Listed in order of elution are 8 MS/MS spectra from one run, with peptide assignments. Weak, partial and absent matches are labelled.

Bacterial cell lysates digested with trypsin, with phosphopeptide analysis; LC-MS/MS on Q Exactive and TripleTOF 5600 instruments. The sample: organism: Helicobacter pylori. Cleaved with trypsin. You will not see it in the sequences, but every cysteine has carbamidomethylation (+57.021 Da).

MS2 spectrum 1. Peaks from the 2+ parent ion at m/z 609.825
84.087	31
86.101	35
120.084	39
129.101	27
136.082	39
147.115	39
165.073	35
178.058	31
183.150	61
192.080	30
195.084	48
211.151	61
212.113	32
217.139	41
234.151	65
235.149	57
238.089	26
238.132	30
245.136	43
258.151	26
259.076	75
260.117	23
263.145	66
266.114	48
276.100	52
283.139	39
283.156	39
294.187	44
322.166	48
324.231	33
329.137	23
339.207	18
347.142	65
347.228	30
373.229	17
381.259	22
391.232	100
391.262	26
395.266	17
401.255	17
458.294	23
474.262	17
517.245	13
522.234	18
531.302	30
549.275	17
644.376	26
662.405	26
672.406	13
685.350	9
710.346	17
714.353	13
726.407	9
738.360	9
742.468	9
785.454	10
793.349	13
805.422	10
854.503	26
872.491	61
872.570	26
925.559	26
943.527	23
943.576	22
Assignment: M[Oxidation]QAPIIGTPFK
Confidence in the match: 99%
Chemical formula: C56H91N13O15S; Taxon: Helicobacter pylori
Explained peaks:
84.087	31	?
86.101	35	?
120.084	39	imm. F
129.101	27	y1-H2O
136.082	39	?
147.115	39	y1
165.073	35	?
178.058	31	?
183.150	61	?
192.080	30	?
195.084	48	?
211.151	61	?
212.113	32	?
217.139	41	?
234.151	65	?
235.149	57	?
238.089	26	?
238.132	30	?
245.136	43	?
258.151	26	?
259.076	75	b2-NH3
260.117	23	?
263.145	66	?
266.114	48	?
276.100	52	b2
283.139	39	b3-CH4SO
283.156	39	?
294.187	44	y2
322.166	48	?
324.231	33	internal PII
329.137	23	b3-H2O
339.207	18	?
347.142	65	b3
347.228	30	?
373.229	17	y3-H2O
381.259	22	internal PIIG
391.232	100	y3
391.262	26	?
395.266	17	internal APII
401.255	17	?
458.294	23	?
474.262	17	y4-H2O
517.245	13	?
522.234	18	?
531.302	30	y5-H2O
549.275	17	?
644.376	26	y6-H2O
662.405	26	y6
672.406	13	?
685.350	9	?
710.346	17	b7-NH3
714.353	13	?
726.407	9	?
738.360	9	?
742.468	9	?
785.454	10	?
793.349	13	?
805.422	10	?
854.503	26	y8-H2O
872.491	61	y8
872.570	26	?
925.559	26	y9-H2O
943.527	23	?
943.576	22	y9

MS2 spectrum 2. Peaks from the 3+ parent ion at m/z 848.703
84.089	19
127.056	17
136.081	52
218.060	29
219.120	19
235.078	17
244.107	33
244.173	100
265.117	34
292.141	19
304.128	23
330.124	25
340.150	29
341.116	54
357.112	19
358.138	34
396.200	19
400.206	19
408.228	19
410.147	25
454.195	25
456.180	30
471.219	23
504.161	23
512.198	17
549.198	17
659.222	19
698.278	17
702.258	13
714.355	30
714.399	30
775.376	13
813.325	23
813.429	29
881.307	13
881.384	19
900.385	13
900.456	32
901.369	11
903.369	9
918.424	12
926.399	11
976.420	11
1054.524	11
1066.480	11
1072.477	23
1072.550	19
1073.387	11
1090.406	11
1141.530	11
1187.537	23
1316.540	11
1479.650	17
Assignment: VGVGCTSLGSM[Oxidation]YEDGDSVDQNIPK
Confidence in the match: 90%
Chemical formula: C104H166N28O42S2; Taxon: Helicobacter pylori
Explained peaks:
84.089	19	?
127.056	17	?
136.081	52	?
218.060	29	?
219.120	19	?
235.078	17	?
244.107	33	?
244.173	100	y2
265.117	34	?
292.141	19	?
304.128	23	?
330.124	25	?
340.150	29	?
341.116	54	?
357.112	19	?
358.138	34	internal DQN
396.200	19	?
400.206	19	?
408.228	19	?
410.147	25	?
454.195	25	?
456.180	30	?
471.219	23	internal DQNI
504.161	23	?
512.198	17	?
549.198	17	?
659.222	19	?
698.278	17	?
702.258	13	?
714.355	30	?
714.399	30	y6
775.376	13	?
813.325	23	?
813.429	29	y7
881.307	13	?
881.384	19	?
900.385	13	b10-H2O
900.456	32	y8
901.369	11	?
903.369	9	?
918.424	12	b10
926.399	11	?
976.420	11	?
1054.524	11	y10-H2O
1066.480	11	?
1072.477	23	?
1072.550	19	y10
1073.387	11	?
1090.406	11	?
1141.530	11	?
1187.537	23	y11
1316.540	11	y12
1479.650	17	y13

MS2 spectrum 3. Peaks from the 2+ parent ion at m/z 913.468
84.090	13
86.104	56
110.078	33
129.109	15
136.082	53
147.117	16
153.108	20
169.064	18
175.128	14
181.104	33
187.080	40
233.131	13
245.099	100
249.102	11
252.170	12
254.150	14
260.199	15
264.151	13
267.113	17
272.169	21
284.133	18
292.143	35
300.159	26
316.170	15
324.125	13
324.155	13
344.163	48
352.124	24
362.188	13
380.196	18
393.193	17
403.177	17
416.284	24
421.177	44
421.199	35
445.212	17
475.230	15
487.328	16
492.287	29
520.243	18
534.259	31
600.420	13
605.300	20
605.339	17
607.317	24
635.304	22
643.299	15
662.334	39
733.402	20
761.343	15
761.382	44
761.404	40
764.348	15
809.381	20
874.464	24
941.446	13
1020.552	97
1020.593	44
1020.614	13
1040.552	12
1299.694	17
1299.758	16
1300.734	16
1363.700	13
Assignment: EGIYPM[Oxidation]VPGHEIAGVIK
Confidence in the match: 90%
Chemical formula: C83H132N20O24S
Explained peaks:
84.090	13	?
86.104	56	?
110.078	33	?
129.109	15	?
136.082	53	?
147.117	16	y1
153.108	20	?
169.064	18	b2-H2O
175.128	14	?
181.104	33	?
187.080	40	b2
233.131	13	?
245.099	100	?
249.102	11	?
252.170	12	?
254.150	14	?
260.199	15	y2
264.151	13	?
267.113	17	?
272.169	21	a3
284.133	18	?
292.143	35	?
300.159	26	b3
316.170	15	?
324.125	13	?
324.155	13	?
344.163	48	?
352.124	24	?
362.188	13	?
380.196	18	?
393.193	17	?
403.177	17	?
416.284	24	y4
421.177	44	?
421.199	35	?
445.212	17	b4-H2O
475.230	15	?
487.328	16	y5
492.287	29	?
520.243	18	?
534.259	31	?
600.420	13	y6
605.300	20	?
605.339	17	?
607.317	24	?
635.304	22	?
643.299	15	?
662.334	39	?
733.402	20	?
761.343	15	?
761.382	44	?
761.404	40	?
764.348	15	?
809.381	20	?
874.464	24	?
941.446	13	?
1020.552	97	?
1020.593	44	y10
1020.614	13	?
1040.552	12	?
1299.694	17	?
1299.758	16	y13-CH4SO
1300.734	16	?
1363.700	13	y13

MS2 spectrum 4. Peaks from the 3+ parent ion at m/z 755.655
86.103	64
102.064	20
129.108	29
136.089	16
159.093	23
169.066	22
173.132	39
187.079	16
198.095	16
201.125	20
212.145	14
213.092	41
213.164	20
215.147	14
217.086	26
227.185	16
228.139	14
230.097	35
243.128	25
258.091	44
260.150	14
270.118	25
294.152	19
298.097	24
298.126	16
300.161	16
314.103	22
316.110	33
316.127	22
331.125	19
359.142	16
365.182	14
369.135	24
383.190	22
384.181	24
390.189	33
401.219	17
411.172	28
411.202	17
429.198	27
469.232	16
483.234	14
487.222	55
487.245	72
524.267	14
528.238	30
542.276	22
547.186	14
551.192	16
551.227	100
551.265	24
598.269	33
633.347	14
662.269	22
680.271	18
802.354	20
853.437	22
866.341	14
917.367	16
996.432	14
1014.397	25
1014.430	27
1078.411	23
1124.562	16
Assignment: EGEILVTDNTDPDWEPCM[Oxidation]K
Confidence in the match: 90%
Chemical formula: C95H145N23O37S2; Taxon: Helicobacter pylori
Explained peaks:
86.103	64	?
102.064	20	?
129.108	29	?
136.089	16	?
159.093	23	imm. W
169.066	22	b2-H2O
173.132	39	?
187.079	16	?
198.095	16	?
201.125	20	?
212.145	14	?
213.092	41	?
213.164	20	?
215.147	14	?
217.086	26	?
227.185	16	?
228.139	14	?
230.097	35	?
243.128	25	?
258.091	44	?
260.150	14	?
270.118	25	?
294.152	19	y2
298.097	24	b3-H2O
298.126	16	?
300.161	16	?
314.103	22	?
316.110	33	b3
316.127	22	?
331.125	19	internal TDN
359.142	16	?
365.182	14	?
369.135	24	?
383.190	22	?
384.181	24	?
390.189	33	?
401.219	17	?
411.172	28	b4-H2O
411.202	17	?
429.198	27	b4
469.232	16	?
483.234	14	?
487.222	55	y4-CH4SO
487.245	72	?
524.267	14	b5-H2O
528.238	30	?
542.276	22	b5
547.186	14	?
551.192	16	?
551.227	100	y4
551.265	24	?
598.269	33	?
633.347	14	?
662.269	22	y5-H2O
680.271	18	y5
802.354	20	y6-CH4SO
853.437	22	?
866.341	14	y6
917.367	16	y7-CH4SO
996.432	14	?
1014.397	25	?
1014.430	27	y8-CH4SO
1078.411	23	y8
1124.562	16	?

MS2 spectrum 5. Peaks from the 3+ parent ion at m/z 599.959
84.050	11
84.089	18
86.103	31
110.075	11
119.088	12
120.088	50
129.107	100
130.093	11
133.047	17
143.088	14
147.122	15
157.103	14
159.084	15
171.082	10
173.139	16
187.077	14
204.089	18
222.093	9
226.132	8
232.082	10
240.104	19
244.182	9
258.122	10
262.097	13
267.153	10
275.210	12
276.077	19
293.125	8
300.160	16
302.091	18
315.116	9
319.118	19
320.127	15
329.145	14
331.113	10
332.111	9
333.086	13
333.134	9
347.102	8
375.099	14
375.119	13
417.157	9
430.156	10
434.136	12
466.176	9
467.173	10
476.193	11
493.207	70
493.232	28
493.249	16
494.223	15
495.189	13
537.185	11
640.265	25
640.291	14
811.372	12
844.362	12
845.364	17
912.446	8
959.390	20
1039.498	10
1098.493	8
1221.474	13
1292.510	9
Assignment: DALISMQEVYEEDKK
Confidence in the match: 90%
Chemical formula: C77H124N18O29S
Explained peaks:
84.050	11	?
84.089	18	?
86.103	31	?
110.075	11	?
119.088	12	?
120.088	50	?
129.107	100	?
130.093	11	?
133.047	17	?
143.088	14	?
147.122	15	?
157.103	14	?
159.084	15	a2
171.082	10	?
173.139	16	?
187.077	14	b2
204.089	18	?
222.093	9	?
226.132	8	?
232.082	10	?
240.104	19	?
244.182	9	?
258.122	10	?
262.097	13	?
267.153	10	?
275.210	12	y2
276.077	19	?
293.125	8	?
300.160	16	b3
302.091	18	?
315.116	9	?
319.118	19	?
320.127	15	?
329.145	14	?
331.113	10	?
332.111	9	?
333.086	13	?
333.134	9	?
347.102	8	?
375.099	14	?
375.119	13	?
417.157	9	?
430.156	10	?
434.136	12	?
466.176	9	?
467.173	10	?
476.193	11	?
493.207	70	?
493.232	28	?
493.249	16	?
494.223	15	?
495.189	13	?
537.185	11	?
640.265	25	?
640.291	14	?
811.372	12	y6
844.362	12	?
845.364	17	?
912.446	8	?
959.390	20	?
1039.498	10	y8
1098.493	8	?
1221.474	13	?
1292.510	9	?

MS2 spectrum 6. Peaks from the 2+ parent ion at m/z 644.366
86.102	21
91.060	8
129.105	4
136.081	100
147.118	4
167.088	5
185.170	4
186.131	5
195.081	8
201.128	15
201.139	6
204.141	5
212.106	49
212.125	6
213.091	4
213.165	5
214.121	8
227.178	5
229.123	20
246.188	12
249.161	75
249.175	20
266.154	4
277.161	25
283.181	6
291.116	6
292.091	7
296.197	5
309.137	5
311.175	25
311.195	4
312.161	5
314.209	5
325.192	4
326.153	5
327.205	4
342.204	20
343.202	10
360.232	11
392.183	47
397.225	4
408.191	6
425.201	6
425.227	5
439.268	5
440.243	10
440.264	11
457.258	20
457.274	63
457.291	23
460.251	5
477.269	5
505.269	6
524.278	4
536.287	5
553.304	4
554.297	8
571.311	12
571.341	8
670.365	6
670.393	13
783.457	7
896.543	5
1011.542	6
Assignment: unassigned

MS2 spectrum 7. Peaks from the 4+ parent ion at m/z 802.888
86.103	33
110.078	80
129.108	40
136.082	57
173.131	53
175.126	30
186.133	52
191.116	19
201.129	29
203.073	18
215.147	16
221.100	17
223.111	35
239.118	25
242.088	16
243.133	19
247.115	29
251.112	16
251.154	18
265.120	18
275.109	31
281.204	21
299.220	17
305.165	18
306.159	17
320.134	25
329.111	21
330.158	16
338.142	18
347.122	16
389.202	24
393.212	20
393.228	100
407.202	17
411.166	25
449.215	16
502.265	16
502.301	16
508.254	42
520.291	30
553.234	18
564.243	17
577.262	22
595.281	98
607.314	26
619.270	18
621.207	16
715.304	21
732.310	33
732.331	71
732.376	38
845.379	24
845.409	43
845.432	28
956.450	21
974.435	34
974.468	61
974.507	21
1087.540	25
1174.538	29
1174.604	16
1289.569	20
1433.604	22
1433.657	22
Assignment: GKLPAHTLSQSYSLEYGSDSIEIHSDAFR
Confidence in the match: 90%
Chemical formula: C141H214N38O48; Taxon: Helicobacter pylori
Explained peaks:
86.103	33	?
110.078	80	?
129.108	40	?
136.082	57	?
173.131	53	?
175.126	30	?
186.133	52	?
191.116	19	?
201.129	29	?
203.073	18	?
215.147	16	?
221.100	17	?
223.111	35	?
239.118	25	?
242.088	16	?
243.133	19	?
247.115	29	?
251.112	16	?
251.154	18	?
265.120	18	?
275.109	31	?
281.204	21	b3-H2O
299.220	17	b3
305.165	18	y2-NH3
306.159	17	internal PAH
320.134	25	?
329.111	21	?
330.158	16	?
338.142	18	?
347.122	16	internal GSDS
389.202	24	?
393.212	20	?
393.228	100	y3
407.202	17	internal PAHT
411.166	25	internal HSDA
449.215	16	?
502.265	16	?
502.301	16	?
508.254	42	y4
520.291	30	internal PAHTL
553.234	18	?
564.243	17	?
577.262	22	y5-H2O
595.281	98	y5
607.314	26	internal PAHTLS
619.270	18	?
621.207	16	?
715.304	21	y6-NH3
732.310	33	?
732.331	71	y6
732.376	38	?
845.379	24	?
845.409	43	?
845.432	28	y7
956.450	21	y8-H2O
974.435	34	?
974.468	61	y8
974.507	21	?
1087.540	25	y9
1174.538	29	?
1174.604	16	y10
1289.569	20	y11
1433.604	22	?
1433.657	22	y13

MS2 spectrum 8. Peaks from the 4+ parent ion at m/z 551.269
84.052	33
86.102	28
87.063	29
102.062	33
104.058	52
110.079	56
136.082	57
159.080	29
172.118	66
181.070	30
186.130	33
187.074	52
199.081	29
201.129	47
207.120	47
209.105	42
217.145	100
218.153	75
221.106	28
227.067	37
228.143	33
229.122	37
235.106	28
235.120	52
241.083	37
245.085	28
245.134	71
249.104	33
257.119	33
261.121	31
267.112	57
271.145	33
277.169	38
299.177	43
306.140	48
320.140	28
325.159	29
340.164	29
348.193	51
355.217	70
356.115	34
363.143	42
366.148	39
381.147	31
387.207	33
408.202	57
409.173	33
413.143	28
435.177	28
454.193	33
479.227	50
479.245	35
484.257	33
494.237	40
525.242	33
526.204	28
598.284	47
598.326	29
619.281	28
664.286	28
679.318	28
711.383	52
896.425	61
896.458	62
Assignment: MIYAANVGEEDLNALNEHAK
Confidence in the match: 99%
Chemical formula: C94H148N26O33S; Taxon: Helicobacter pylori
Explained peaks:
84.052	33	?
86.102	28	?
87.063	29	?
102.062	33	?
104.058	52	?
110.079	56	?
136.082	57	?
159.080	29	?
172.118	66	?
181.070	30	?
186.130	33	?
187.074	52	?
199.081	29	?
201.129	47	y2-NH3
207.120	47	?
209.105	42	?
217.145	100	a2
218.153	75	y2
221.106	28	?
227.067	37	?
228.143	33	?
229.122	37	?
235.106	28	?
235.120	52	?
241.083	37	?
245.085	28	?
245.134	71	b2
249.104	33	?
257.119	33	?
261.121	31	?
267.112	57	?
271.145	33	internal NVG
277.169	38	?
299.177	43	internal LNA
306.140	48	?
320.140	28	?
325.159	29	?
340.164	29	?
348.193	51	internal IYA
355.217	70	y3
356.115	34	?
363.143	42	?
366.148	39	?
381.147	31	?
387.207	33	?
408.202	57	b3
409.173	33	?
413.143	28	?
435.177	28	?
454.193	33	?
479.227	50	b4
479.245	35	?
484.257	33	y4
494.237	40	internal LNEH
525.242	33	?
526.204	28	?
598.284	47	y5
598.326	29	?
619.281	28	?
664.286	28	b6
679.318	28	?
711.383	52	y6
896.425	61	?
896.458	62	y8